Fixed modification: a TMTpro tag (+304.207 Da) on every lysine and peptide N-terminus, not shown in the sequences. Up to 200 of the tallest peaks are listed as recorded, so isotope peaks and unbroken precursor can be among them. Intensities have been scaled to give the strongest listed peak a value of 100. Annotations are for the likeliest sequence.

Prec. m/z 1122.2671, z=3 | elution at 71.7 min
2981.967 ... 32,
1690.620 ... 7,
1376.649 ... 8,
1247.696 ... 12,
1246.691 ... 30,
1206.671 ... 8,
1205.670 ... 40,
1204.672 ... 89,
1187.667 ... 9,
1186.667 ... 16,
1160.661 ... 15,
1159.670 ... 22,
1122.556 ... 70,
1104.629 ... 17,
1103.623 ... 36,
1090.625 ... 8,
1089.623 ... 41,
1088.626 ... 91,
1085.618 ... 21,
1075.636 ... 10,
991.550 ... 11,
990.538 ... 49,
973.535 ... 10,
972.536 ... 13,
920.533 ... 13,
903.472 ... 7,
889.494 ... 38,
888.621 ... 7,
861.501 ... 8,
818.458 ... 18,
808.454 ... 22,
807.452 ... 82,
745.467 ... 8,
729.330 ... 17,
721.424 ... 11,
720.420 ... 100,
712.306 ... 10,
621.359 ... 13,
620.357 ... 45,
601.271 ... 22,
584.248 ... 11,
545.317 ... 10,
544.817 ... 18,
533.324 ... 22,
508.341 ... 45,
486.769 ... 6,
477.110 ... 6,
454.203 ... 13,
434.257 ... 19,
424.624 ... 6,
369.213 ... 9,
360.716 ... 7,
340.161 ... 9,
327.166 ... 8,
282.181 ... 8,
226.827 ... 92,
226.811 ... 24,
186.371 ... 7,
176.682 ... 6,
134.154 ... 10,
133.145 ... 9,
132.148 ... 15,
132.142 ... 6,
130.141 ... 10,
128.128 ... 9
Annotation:
508.34,y2 +GK
720.42,y4 +PD
360.72,y4(2+)
807.45,y5 +S
920.53,y6 +I
1088.63,y8 +PA
544.82,y8(2+)
1159.67,y9 +A
1246.69,y10 +S
434.26,b1 +E
533.32,b2 +V
620.36,b3 +S
818.46,b5 +PT
889.49,b6 +A
990.54,b7 +T
1103.62,b8 +I
1204.67,b9 +T
972.54,b7-18
1085.62,b8-18
1186.67,b9-18
861.50,a6
1075.64,a8
282.18,internal-PAI
327.17,internal-TPQ
340.16,internal-PQN
369.21,internal-PAIS
454.20,internal-PQNN
601.27,internal-PQNNF
729.33,internal-PQNNFQ
128.13,reporter ion
130.14,reporter ion
132.14,reporter ion
132.15,reporter ion
133.15,reporter ion
134.15,reporter ion
545.32,y8(2+) isotope
621.36,b3 isotope
721.42,y4 isotope
808.45,y5 isotope
973.54,b7-18 isotope
991.55,b7 isotope
1089.62,y8 isotope
1090.63,y8 2nd isotope
1104.63,b8 isotope
1187.67,b9-18 isotope
1205.67,b9 isotope
1206.67,b9 2nd isotope
1247.70,y10 isotope
Ranking: {"EVSPTATITPQNNFQSVSAPAISPDGK": "almost certain, 99%"}
Modified residues: only the fixed ones
Calculated monoisotopic mass: 3363.7807 Da
Error: -0.4 ppm
Explained intensity: 78%
Bond coverage: 15 of 26
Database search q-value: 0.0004
Residues the ladder does not order: P4-T5, P10-V17, P20-A21, P24-D25, G26-K27

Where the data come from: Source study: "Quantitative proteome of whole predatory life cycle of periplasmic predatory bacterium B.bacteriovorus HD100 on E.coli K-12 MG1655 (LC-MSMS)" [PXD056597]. Source organism: Bdellovibrio bacteriovorus HD100. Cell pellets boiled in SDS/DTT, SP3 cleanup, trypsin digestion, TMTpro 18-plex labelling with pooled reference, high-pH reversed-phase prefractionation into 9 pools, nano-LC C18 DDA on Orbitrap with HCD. Digested with trypsin. For these measurements the instrument was Orbitrap Fusion Lumos.